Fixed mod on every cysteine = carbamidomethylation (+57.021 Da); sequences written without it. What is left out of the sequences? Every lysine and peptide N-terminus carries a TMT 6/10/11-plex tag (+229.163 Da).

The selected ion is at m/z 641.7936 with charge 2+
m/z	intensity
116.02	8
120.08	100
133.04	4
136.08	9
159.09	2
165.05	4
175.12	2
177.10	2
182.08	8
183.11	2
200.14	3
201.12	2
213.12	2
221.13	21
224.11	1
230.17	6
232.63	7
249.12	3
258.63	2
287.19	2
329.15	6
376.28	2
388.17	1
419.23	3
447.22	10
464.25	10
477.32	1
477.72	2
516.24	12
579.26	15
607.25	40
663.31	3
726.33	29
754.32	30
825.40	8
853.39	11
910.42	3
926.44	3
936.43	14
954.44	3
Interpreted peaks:
120.08  imm. F
133.04  imm. C(cam)
136.08  imm. Y
182.08  y(1)
183.11  internal VT-H2O
201.12  internal VT
221.13  internal TF-CO
230.17  tag ion
249.12  internal TF
287.19  b(1)
329.15  y(2)
419.23  a(2)
447.22  b(2)
579.26  a(3)
607.25  b(3)
726.33  a(4)
754.32  b(4)
825.40  a(5)
853.39  b(5)
926.44  a(6)
936.43  b(6)-H2O
954.44  b(6)
Peptide call: GCCFVTFY - 99%
Calculated mass: 1281.5725 Da | Precursor mass error: +0.1 ppm | Matched intensity: 83% | Bonds covered: 7 of 7 | Observed mass: 1281.573 Da

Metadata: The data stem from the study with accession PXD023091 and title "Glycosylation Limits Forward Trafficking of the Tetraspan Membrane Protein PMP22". Sample from Homo sapiens. Protease for the digest: trypsin. Peptide fragmentation: HCD.